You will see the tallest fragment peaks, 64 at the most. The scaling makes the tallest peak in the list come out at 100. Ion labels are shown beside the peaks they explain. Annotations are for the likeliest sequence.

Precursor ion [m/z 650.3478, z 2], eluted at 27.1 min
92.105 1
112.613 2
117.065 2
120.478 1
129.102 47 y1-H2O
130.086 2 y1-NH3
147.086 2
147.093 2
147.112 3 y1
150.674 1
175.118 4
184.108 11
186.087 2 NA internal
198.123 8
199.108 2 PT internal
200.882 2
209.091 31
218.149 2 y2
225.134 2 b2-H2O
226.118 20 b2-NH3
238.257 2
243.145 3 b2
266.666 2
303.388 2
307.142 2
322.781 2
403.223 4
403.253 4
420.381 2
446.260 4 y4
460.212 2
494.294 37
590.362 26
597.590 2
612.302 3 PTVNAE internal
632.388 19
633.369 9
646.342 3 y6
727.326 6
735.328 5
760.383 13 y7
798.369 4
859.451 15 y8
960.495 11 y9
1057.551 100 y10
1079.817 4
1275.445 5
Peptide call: NKPTVNAEDLAK
Confidence in the match: confident
Modifications: none | Bonds covered: 8 of 11 | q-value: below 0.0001 | Protein match: vesicle-fusing ATPase (G4VPD0) | Protein positions: 409-420 | Measured neutral mass: 1298.681 Da

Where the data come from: The sample comes from Schistosoma mansoni. Conditions of this sample: material: esophageal fragment of adult worm; time: adult, 45 days after mouse infection. enzyme=trypsin. Mass spectrometer used: Q Exactive HF.